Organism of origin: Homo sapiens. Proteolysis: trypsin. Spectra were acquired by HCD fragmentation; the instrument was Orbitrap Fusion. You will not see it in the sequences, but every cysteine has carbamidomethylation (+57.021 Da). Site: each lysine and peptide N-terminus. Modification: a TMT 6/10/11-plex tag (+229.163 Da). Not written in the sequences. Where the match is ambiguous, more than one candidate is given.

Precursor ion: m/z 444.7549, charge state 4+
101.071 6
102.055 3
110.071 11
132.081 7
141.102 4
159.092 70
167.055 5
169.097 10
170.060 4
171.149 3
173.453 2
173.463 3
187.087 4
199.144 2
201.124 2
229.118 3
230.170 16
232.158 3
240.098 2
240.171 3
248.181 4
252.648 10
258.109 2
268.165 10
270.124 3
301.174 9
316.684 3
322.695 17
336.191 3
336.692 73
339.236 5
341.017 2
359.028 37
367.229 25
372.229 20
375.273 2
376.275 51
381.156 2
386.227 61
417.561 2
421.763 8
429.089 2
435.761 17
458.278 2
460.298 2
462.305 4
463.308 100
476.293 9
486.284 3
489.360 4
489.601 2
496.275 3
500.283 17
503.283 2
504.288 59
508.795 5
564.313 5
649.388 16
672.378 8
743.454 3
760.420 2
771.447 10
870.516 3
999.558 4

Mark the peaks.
{"Imm-Q": 101.071, "Imm-E": 102.055, "Imm-H": 110.071, "int. PA-CO": 141.102, "Imm-W": 159.092, "int. PA": 169.097, "int. VV-CO": 171.149, "int. VV": 199.144, "int. VE-CO": 201.124, "int. VE": 229.118, "tag ion": 230.170, "y2++": 232.158, "int. EQ-H2O": 240.098, "b2++": 252.648, "int. EQ": 258.109, "int. PAV": 268.165, "b3++": 301.174, "y3-NH3++": 316.684, "b4++": 336.692, "a1": 339.236, "b1": 367.229, "y1": 376.275, "b5++": 386.227, "b6++": 435.761, "y2": 463.308, "a2": 476.293, "int. PAVVE": 496.275, "b7++": 500.283, "y6++": 503.283, "b2": 504.288, "b8++": 564.313, "y3": 649.388, "b4": 672.378, "a5": 743.454, "y4-NH3": 760.420, "b5": 771.447, "b6": 870.516, "b7": 999.558}

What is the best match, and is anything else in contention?
HHPAVVEQWSK
Conf.: 99%

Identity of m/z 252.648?
The identity of the m/z 252.648 peak is b2++: the first 2 residues (HH), charge 2+.

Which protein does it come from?
Ral GTPase-activating protein subunit beta (RALGAPB, Q86X10), residues 229 to 239.

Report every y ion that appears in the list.
y1, y2, y3 and y6.

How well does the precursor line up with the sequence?
The calculated m/z equals 444.7544; accordingly, the error equals +1.2 ppm.